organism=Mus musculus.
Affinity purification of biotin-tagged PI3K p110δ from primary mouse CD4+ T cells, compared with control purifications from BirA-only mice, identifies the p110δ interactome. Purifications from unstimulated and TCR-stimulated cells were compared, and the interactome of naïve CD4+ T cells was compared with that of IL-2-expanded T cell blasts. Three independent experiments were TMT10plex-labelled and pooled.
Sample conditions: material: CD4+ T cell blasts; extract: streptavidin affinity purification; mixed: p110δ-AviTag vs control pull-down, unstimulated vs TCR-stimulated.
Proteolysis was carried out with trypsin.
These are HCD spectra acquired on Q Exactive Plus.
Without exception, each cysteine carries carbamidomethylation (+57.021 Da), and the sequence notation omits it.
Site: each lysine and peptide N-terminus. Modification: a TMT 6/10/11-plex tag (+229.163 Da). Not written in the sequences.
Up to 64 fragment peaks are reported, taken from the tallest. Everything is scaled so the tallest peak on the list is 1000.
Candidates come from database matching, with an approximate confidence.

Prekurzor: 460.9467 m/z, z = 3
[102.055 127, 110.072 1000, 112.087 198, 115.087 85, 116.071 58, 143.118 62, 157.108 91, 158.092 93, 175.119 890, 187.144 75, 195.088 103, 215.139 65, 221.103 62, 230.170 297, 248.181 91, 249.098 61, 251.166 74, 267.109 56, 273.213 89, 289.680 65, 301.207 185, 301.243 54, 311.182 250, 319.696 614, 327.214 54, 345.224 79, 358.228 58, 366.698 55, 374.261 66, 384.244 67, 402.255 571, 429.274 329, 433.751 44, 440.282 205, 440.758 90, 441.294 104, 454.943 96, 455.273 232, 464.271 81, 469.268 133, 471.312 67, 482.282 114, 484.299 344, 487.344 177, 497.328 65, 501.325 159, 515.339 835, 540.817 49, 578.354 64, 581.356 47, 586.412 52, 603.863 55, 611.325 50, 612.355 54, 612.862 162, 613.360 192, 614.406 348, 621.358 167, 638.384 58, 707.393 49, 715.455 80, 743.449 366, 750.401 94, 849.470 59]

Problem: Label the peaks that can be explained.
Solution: 175.119 (y1 +R), 501.325 (y4 +GIR), 251.166 (y4++), 638.384 (y5 +H), 319.696 (y5++), 433.751 (y7++ +VE), 540.817 (y9++ +TL), 301.207 (b1 +A), 402.255 (b2 +T), 515.339 (b3 +L), 614.406 (b4 +V), 743.449 (b5 +E), 440.758 (b6++ +H), 469.268 (b7++ +G), 603.863 (b9++ +IR), 157.108 (y1-H2O), 158.092 (y1-NH3), 484.299 (y4-NH3), 621.358 (y5-NH3), 311.182 (y5-NH3++), 750.401 (y6-NH3), 849.470 (y7-NH3), 384.244 (b2-H2O), 497.328 (b3-H2O), 273.213 (a1), 374.261 (a2), 487.344 (a3), 586.412 (a4), 715.455 (a5), 454.943 (prec-H2O+++), 455.273 (prec-NH3+++), 187.144 (int TL-CO), 195.088 (int HG), 215.139 (int TL), 249.098 (int EH-H2O), 267.109 (int EH), 327.214 (int GIR), 464.271 (int HGIR), 102.055 (imm E), 110.072 (imm H), 112.087 (imm R-NH3), 230.170 (tag ion)

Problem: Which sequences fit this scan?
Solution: ATLVEHGIRR, probability 99%